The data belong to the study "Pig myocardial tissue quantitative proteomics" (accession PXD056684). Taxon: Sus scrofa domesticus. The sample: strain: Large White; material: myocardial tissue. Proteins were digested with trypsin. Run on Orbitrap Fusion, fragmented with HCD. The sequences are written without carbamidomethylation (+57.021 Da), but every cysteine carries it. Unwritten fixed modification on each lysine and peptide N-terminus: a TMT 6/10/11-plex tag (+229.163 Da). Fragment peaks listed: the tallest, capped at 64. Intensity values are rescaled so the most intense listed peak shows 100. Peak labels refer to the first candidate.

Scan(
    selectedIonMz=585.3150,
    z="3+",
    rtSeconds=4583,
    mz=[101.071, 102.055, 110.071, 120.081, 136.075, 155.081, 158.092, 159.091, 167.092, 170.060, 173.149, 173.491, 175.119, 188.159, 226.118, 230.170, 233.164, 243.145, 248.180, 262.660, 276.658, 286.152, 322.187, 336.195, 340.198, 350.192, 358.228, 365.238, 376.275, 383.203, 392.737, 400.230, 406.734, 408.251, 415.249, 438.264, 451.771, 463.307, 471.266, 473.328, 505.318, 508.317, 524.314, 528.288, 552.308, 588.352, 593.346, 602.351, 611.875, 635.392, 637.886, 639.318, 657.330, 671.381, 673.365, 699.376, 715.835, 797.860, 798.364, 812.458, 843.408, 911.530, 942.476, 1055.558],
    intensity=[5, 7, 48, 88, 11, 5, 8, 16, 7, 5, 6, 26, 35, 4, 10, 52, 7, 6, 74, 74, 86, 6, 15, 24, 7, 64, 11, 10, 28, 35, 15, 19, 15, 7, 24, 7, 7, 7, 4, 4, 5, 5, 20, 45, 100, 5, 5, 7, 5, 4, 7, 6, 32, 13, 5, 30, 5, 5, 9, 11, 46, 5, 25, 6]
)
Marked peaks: 101.071 is imm(Q) | 102.055 is imm(E) | 110.071 is imm(H) | 120.081 is imm(F) | 155.081 is PG internal | 158.092 is y_1-NH3 | 159.091 is imm(W) | 175.119 is y_1 | 226.118 is GAP internal | 230.170 is cleaved tag | 276.658 is b_3 2+ | 286.152 is y_3-NH3 | 350.192 is b_4 2+ | 358.228 is b_1 | 383.203 is y_4-NH3 | 400.230 is y_4 | 406.734 is b_5 2+ | 415.249 is b_2 | 471.266 is y_5 | 524.314 is a_3 | 528.288 is y_6 | 552.308 is b_3 | 639.318 is y_7-H2O | 657.330 is y_7 | 671.381 is a_4 | 699.376 is b_4 | 812.458 is b_5 | 843.408 is y_8 | 911.530 is b_6 | 942.476 is y_9 | 1055.558 is y_10
Peptide candidates:
1) QGHFIVWEGAPGAR	99%
Modified residues: only the fixed ones | Theoretical neutral mass: 1752.9263 Da | Matched intensity: 68% | Bond coverage: 11 of 13